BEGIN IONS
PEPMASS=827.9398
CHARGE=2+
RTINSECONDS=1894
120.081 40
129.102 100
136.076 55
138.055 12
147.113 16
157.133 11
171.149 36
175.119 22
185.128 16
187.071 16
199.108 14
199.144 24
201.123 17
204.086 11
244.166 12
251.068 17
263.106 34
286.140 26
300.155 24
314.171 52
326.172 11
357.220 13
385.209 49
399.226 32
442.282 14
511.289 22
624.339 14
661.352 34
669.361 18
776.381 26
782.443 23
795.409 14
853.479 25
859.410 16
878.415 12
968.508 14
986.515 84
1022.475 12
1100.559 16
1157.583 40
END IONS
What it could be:
  VVDALGNPIDGKGTLAD (secure, 99%)
PTMs: none
Chemical formula: C71H119N19O26
Intensity explained: 53%
Matched peaks: int AL-CO (157.133); a2 (171.149); int AL (185.128); y2-H2O (187.071); b2 (199.144); int VDA (286.140); y3-H2O (300.155); b3 (314.171); int PID (326.172); b4 (385.209); int VDAL (399.226); int PIDGK (511.289); y7 (661.352); b7 (669.361); y8 (776.381); y10-H2O (968.508); y10 (986.515); y11 (1100.559); y12 (1157.583)

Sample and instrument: The sample is from Pocillopora acuta. The study asks which coral proteins change at the onset of metamorphosis, from swimming planula to the metamorphosis-committed settler (stage 4). Pools of larvae from distinct brooding Pocillopora acuta parent colonies were sampled at both stages to consider maternal carry-over effects. Sample details: material: whole larvae (pool of 10); time: planula larva. Protease used: trypsin. These are HCD spectra acquired on Q Exactive HF.